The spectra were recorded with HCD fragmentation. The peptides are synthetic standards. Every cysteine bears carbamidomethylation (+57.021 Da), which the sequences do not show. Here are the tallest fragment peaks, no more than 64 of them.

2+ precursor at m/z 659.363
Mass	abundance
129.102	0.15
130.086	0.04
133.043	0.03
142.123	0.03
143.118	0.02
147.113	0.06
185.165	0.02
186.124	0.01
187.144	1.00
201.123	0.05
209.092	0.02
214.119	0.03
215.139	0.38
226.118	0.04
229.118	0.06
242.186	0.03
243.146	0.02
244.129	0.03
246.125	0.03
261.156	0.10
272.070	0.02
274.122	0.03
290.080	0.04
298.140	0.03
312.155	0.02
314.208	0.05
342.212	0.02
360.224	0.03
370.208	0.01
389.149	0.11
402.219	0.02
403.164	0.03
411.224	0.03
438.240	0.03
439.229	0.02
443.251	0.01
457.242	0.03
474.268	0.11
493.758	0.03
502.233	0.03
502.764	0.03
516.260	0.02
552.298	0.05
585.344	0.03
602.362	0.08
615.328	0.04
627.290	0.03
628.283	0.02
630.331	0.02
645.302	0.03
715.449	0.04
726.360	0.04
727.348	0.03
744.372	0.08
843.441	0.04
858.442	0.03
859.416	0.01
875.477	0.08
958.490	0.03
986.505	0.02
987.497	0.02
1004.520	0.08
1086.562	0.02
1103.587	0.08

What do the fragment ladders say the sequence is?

With m/z 659.363 and charge 2+, the precursor has a neutral mass of 1316.711 Da.

y series, C-terminal end first, starting from the mass of water plus a proton (19.018):
y1 147.113: +128.095 = K
y2 261.156: +114.043 = N
y3 360.224: +99.068 = V
y4 474.268: +114.044 = N
y5 602.362: +128.094 = K
y6 715.449: +113.087 = L/I
y7 875.477: +160.028 = C(+57.02)
y8 1004.520: +129.043 = E
y9 1103.587: +99.067 = V
Delta mass, final y ion to intact peptide (MH+): 214.13 = a gap that may be L/I + T (this step gives no order)

From a start of one proton (1.007), the b ions read from the N-terminal end:
b2 215.139: +214.132 = a gap that may be L/I + T (this step gives no order)
b3 314.208: +99.069 = V
b4 443.251: +129.043 = E

Putting the steps together: [214.132 Da]VECLKNVNK. This is not a full sequence. L stands for leucine or isoleucine, which have the same mass.

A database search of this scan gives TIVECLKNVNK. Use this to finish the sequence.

- TI: calculated 214.132, observed 214.132
Whole peptide: calculated 1316.712 Da, measured 1316.711.

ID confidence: confident, 99%
Matched peaks: {"147.113": "y1 +K", "261.156": "y2 +N", "360.224": "y3 +V", "474.268": "y4 +N", "602.362": "y5 +K", "715.449": "y6 +L", "875.477": "y7 +C", "438.240": "y7++", "1004.520": "y8 +E", "502.764": "y8++", "1103.587": "y9 +V", "552.298": "y9++", "215.139": "b2 +TI", "314.208": "b3 +V", "443.251": "b4 +E", "129.102": "y1-H2O", "130.086": "y1-NH3", "243.146": "y2-H2O", "244.129": "y2-NH3", "342.212": "y3-H2O", "457.242": "y4-NH3", "858.442": "y7-NH3", "986.505": "y8-H2O", "987.497": "y8-NH3", "493.758": "y8-H2O++", "1086.562": "y9-NH3", "187.144": "a2", "186.124": "NV-CO internal", "201.123": "VE-CO internal", "214.119": "NV internal", "229.118": "VE internal", "242.186": "LK internal", "246.125": "CL-CO internal", "272.070": "EC-H2O internal", "274.122": "CL internal", "290.080": "EC internal", "389.149": "VEC internal", "402.219": "CLK internal", "403.164": "ECL internal", "502.233": "IVEC internal", "516.260": "CLKN internal", "133.043": "Imm-C(cam)"}